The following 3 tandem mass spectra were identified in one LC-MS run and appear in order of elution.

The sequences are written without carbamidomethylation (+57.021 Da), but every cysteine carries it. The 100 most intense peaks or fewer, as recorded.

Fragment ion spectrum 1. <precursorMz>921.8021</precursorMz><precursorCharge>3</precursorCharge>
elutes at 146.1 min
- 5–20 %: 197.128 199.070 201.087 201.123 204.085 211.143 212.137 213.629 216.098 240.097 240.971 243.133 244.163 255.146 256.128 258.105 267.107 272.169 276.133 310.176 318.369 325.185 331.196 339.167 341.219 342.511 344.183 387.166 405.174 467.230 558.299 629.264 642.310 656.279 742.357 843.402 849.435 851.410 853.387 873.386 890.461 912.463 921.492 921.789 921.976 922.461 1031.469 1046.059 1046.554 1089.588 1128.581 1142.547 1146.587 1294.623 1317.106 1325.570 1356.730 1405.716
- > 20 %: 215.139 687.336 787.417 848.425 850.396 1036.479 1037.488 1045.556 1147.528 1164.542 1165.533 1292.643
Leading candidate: TLEQSN[Deamidated]SKLEVQIKQWYETNAPR
Estimated probability: 95%
Peak identities: 1036.48: y8; 1164.54: y9; 850.40: y7; 215.14: b2; 1292.64: y10; 1037.49: y8 iso1; 687.34: y6; 1045.56: y17^2; 1147.53: y9-NH3; 197.13: b2-H2O; 558.30: y5; 1146.59: y19^2; 1405.72: y11; 1046.06: y17^2 iso1; 216.10: int. QS; 272.17: y2; 1046.55: y17^2 iso2; 243.13: int. LE; 656.28: b6-H2O; 255.15: y2-NH3; 341.22: int. VQI; 344.18: b3

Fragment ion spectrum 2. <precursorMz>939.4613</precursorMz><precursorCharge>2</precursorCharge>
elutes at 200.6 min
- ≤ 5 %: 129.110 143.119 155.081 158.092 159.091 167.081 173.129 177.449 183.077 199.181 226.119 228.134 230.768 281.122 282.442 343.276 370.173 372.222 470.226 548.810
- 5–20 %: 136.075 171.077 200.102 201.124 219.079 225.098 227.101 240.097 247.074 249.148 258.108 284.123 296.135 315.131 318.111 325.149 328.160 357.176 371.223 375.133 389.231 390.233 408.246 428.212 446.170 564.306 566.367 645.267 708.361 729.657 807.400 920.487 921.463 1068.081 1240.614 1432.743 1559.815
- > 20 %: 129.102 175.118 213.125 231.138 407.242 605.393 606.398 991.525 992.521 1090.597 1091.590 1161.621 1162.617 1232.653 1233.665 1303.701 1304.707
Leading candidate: DMAGAQAAAVALNEEFLR isolated at M+1
Estimated probability: 85%
Other contenders: something else (15%)
Peak identities: 991.53: y8; 1304.71: y12 iso1; 1232.65: y11; 1090.60: y9; 1161.62: y10; 1162.62: y10 iso1; 1233.67: y11 iso1; 992.52: y8 iso1; 1303.70: y12; 175.12: y1; 357.18: int. LNE; 247.07: b2; 200.10: int. AGA; 920.49: y7; 318.11: b3; 375.13: b4; 446.17: b5; 219.08: a2; 1559.82: y15; 645.27: b7; 564.31: y4; 328.16: int. AGAQ; 807.40: y6; 428.21: int. ALNE; 158.09: y1-NH3

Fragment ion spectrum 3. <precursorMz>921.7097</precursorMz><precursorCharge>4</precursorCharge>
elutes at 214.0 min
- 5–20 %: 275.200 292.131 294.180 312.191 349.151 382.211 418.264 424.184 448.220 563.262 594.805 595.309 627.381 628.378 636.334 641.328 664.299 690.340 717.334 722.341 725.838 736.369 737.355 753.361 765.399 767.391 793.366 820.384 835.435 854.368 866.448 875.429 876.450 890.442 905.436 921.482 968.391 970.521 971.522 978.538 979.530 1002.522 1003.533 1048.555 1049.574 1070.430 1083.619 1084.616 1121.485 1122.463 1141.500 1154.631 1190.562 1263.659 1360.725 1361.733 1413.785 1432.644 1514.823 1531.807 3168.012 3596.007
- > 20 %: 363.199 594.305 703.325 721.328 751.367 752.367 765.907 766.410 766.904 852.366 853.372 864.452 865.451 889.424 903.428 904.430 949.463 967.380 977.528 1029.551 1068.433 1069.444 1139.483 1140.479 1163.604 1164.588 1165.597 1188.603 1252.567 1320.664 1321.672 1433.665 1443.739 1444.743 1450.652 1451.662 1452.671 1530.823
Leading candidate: FTQAGSEVSALLGRIPSAVGYQPTLATDMGTMQER isolated at M+1
Estimated probability: 90%
Peak identities: 1139.48: y10; 1068.43: y9; 1450.65: y13; 852.37: y7; 765.91: b15^2; 1451.66: y13 iso1; 766.41: b15^2 iso1; 721.33: b7; 967.38: y8; 1069.44: y9 iso1; 1140.48: y10 iso1; 853.37: y7 iso1; 1530.82: b15; 1252.57: y11; 1452.67: y13 iso2; 703.33: y6-H2O; 1433.67: y13-NH3; 725.84: y13^2; 1432.64: y13-H2O; 1263.66: b25-H2O^2; 1121.49: y10-H2O; 448.22: b4; 968.39: y8 iso1; 1122.46: y10-NH3; 312.19: int. PTL; 292.13: int. YQ; 563.26: y4; 664.30: y5; 349.15: int. GYQ; 820.38: b8; 294.18: int. PTL-H2O; 717.33: y13-NH3^2

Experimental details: Source organism: Homo sapiens. Experimental condition: material: colon mucosa biopsy; clinical group: rheumatoid arthritis, gastrointestinal healthy; method: label-free LC-MS/MS, Q Exactive Plus, positive DDA. Digest: trypsin. The fragmentation method was HCD.